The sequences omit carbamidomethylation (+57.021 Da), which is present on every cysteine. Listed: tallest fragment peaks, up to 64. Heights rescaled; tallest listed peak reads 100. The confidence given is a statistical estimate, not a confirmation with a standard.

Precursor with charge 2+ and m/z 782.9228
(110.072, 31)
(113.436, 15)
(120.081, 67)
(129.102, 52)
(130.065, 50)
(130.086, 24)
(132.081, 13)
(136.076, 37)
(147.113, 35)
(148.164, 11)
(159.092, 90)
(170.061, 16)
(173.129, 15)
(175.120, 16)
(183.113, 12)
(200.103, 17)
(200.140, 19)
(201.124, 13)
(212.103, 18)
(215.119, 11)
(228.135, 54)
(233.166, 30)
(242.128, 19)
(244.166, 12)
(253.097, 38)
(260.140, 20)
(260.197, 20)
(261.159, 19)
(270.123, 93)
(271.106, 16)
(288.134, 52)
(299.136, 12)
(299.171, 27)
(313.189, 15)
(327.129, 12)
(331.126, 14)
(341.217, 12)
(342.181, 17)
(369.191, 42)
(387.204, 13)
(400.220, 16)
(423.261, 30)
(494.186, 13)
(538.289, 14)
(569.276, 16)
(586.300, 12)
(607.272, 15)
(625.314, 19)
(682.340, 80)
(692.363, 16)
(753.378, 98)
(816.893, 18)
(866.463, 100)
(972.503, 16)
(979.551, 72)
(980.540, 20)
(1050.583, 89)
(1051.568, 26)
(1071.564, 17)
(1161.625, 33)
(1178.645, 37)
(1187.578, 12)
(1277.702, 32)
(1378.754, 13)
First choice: WTVQALLAGSDYLK
Posterior probability: 0.99
Modified residues: none
Theoretical neutral mass: 1563.8297 Da
Error: +0.9 ppm
Cleavages seen: 13 of 13
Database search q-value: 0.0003
From protein: Eukaryotic translation initiation factor 3 subunit D (M513_05509, A0A085M8P7)
Protein's organism: Trichuris suis
Observed mass: 1563.831 Da
Residues the ladder does not order: none
Peak assignments:
y8	866.463
y7	753.378
b2-H2O	270.123
imm(W)	159.092
y10	1050.583
y6	682.340
y9	979.551
int(VQ)	228.135
b2	288.134
y1-H2O	129.102
b3-H2O	369.191
y11	1178.645
imm(Y)	136.076
y1	147.113
y11-NH3	1161.625
y12	1277.702
y3	423.261
int(VQA)	299.171
y1-NH3	130.086
a2	260.140
y2	260.197
y5	625.314
int(VQ-CO)	200.140
int(QA)	200.103
b5-NH3	569.276
int(TVQA)	400.220
int(QAL)	313.189
int(TV-CO)	173.129
int(AGSD)	331.126
y4	538.289
y13	1378.754
b3	387.204
int(TV)	201.124
b5	586.300
int(TV-H2O)	183.113

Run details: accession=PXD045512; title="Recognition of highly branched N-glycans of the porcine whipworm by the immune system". The sample was taken from Trichuris suis. The protease used was trypsin. The experiment used Q Exactive as its mass spectrometer.